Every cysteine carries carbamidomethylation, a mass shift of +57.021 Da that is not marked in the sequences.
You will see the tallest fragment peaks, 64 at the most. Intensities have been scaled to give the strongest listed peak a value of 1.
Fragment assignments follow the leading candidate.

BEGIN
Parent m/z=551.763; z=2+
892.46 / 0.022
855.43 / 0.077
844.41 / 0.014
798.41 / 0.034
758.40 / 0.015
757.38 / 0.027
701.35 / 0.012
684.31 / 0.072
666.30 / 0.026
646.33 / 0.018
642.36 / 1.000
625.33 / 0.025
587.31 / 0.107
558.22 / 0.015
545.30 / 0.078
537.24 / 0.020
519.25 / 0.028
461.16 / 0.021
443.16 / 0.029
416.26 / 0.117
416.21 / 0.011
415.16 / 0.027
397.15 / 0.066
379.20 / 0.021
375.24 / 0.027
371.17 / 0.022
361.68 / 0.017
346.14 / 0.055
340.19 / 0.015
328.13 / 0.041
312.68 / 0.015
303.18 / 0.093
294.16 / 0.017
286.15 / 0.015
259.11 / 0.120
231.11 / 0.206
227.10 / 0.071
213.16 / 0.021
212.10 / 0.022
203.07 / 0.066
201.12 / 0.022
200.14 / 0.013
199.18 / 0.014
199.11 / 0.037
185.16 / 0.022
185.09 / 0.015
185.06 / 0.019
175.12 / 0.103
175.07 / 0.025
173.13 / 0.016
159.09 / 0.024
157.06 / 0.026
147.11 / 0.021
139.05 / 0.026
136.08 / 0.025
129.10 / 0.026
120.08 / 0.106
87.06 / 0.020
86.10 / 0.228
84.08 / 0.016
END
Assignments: 175.12 -> y1; 303.18 -> y2; 416.26 -> y3; 545.30 -> y4; 642.36 -> y5; 757.38 -> y6; 379.20 -> y6²⁺; 844.41 -> y7; 259.11 -> b2; 346.14 -> b3; 461.16 -> b4; 558.22 -> b5; 286.15 -> y2-NH3; 625.33 -> y5-NH3; 312.68 -> y5-H2O²⁺; 328.13 -> b3-H2O; 443.16 -> b4-H2O; 231.11 -> a2; 175.07 -> int(SD-CO); 185.06 -> int(SD-H2O); 199.11 -> int(PE-CO); 203.07 -> int(SD); 227.10 -> int(PE); 340.19 -> int(PEL); 86.10 -> Imm-L/I; 120.08 -> Imm-F
Call: [Gln->pyro-Glu]-QFSDPELQR
Match confidence: near certain, 99%
Mods: cyclisation to pyroglutamate on the N-terminus
Formula: C48H71N13O17
Theoretical neutral mass: 1101.5091 Da
Intensity explained: 73%
Bonds covered: 7 of 8
Neutral mass: 1101.511 Da

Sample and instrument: Sample species: Arabidopsis thaliana. Recorded for this sample: strain: Col-0; material: root; treatment: biotin 150 µM, 1 h; extract: streptavidin pull-down of biotinylated proteins. Digested with trypsin. Instrument for these spectra: Q Exactive HF. Where isotope peaks gave a fragment's charge, it was converted to its singly charged m/z.